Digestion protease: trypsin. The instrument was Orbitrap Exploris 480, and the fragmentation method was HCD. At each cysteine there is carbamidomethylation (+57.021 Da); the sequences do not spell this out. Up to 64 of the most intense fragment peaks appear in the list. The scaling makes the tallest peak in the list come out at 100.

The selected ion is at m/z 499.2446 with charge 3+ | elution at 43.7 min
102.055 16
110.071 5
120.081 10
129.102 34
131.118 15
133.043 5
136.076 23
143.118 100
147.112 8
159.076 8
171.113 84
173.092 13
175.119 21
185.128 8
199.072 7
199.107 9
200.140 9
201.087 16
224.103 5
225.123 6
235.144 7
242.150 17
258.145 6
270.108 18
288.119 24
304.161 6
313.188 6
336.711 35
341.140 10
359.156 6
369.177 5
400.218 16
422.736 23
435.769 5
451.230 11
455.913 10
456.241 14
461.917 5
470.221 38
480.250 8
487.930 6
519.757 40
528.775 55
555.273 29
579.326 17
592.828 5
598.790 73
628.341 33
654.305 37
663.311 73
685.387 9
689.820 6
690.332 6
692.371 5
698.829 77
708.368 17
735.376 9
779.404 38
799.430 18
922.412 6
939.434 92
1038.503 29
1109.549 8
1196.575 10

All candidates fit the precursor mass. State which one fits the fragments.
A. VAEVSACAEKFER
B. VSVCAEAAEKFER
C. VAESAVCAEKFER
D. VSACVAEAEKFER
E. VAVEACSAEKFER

Option C. b and y ions matched to peaks: 13 for A, 7 for B, 17 for C, 8 for D and 9 for E.

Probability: 0.99
Interpreted peaks: 102.055: immonium E | 120.081: immonium F | 133.043: immonium C(cam) | 143.118: a(2) | 159.076: internal SA | 171.113: b(2) | 173.092: internal AE-CO | 175.119: y(1) | 201.087: internal AE | 258.145: internal EK | 270.108: internal AES-H2O | 288.119: internal AES | 304.161: y(2) | 359.156: internal AESA | 369.177: b(4)-H2O | 451.230: y(3) | 470.221: y(7)++ | 519.757: y(8)++ | 555.273: y(9)++ | 579.326: y(4) | 598.790: y(10)++ | 654.305: y(11)-H2O++ | 663.311: y(11)++ | 689.820: y(12)-H2O++ | 698.829: y(12)++ | 708.368: y(5) | 779.404: y(6) | 922.412: y(7)-NH3 | 939.434: y(7) | 1038.503: y(8) | 1109.549: y(9) | 1196.575: y(10)